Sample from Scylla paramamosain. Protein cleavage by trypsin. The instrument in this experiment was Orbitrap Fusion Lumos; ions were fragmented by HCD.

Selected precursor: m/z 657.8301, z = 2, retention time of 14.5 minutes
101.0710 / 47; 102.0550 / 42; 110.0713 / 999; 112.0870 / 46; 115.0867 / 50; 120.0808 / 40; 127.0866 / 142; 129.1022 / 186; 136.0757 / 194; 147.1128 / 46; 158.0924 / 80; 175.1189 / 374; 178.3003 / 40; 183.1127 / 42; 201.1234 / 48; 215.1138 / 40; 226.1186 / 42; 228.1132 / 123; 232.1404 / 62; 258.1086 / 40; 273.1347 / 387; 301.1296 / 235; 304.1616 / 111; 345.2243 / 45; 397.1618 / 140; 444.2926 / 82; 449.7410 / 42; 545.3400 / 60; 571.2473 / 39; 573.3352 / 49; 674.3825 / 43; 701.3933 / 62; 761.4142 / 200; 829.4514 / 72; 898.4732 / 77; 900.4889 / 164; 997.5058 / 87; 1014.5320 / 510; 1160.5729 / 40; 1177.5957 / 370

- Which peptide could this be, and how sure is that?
  HYNAQQEVLGR
Probability: 99%

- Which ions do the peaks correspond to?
  101.0710 → immonium Q
102.0550 → immonium E
110.0713 → immonium H
112.0870 → immonium R-NH3
136.0757 → immonium Y
158.0924 → y1-NH3+
175.1189 → y1+
215.1138 → y2-NH3+
232.1404 → y2+
258.1086 → QE internal
273.1347 → a2+
301.1296 → b2+
345.2243 → y3+
397.1618 → b3-H2O+
444.2926 → y4+
573.3352 → y5+
701.3933 → y6+
829.4514 → y7+
900.4889 → y8+
997.5058 → y9-NH3+
1014.5320 → y9+
1160.5729 → y10-NH3+
1177.5957 → y10+

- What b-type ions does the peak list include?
  b2.

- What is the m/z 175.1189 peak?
  m/z 175.1189 is labelled y1+, which refers to the last residue (R), charge 1+.